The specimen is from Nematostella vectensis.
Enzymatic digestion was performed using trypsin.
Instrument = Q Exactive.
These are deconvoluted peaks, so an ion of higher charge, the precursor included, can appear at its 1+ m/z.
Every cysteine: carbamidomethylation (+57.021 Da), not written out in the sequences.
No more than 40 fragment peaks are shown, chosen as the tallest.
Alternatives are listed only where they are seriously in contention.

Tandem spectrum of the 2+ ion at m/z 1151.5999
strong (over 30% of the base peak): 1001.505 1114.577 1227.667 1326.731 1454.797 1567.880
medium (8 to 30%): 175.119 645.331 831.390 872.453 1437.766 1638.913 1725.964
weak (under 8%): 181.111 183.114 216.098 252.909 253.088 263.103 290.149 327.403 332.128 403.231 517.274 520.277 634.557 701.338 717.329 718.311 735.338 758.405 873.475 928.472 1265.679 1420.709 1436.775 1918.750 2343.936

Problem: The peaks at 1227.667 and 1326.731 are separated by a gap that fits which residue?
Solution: The gap is 99.064, which matches valine (V), residue mass 99.068.

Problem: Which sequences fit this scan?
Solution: FDVNTSAIQVLIENIQNLDR
Reliability: very high, 99%
Other possibilities: n/a

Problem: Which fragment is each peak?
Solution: 1227.667 y10+ | 1454.797 y12+ | 1567.880 y13+ | 1326.731 y11+ | 1001.505 y8+ | 1114.577 y9+ | 872.453 y7+ | 1638.913 y14+ | 645.331 y5+ | 175.119 y1+ | 1725.964 y15+ | 1437.766 y12-NH3+ | 831.390 b8-NH3+ | 1436.775 y12-H2O+ | 517.274 y4+ | 735.338 b7+ | 718.311 b7-NH3+ | 263.103 b2+ | 717.329 b7-H2O+ | 758.405 y6+ | 290.149 y2+ | 403.231 y3+ | 216.098 int(NT)

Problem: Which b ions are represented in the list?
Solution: b2 and b7.

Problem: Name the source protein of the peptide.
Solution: Clathrin heavy chain (NEMVEDRAFT_v1g163153, A7RVC0), residues 1076 to 1095.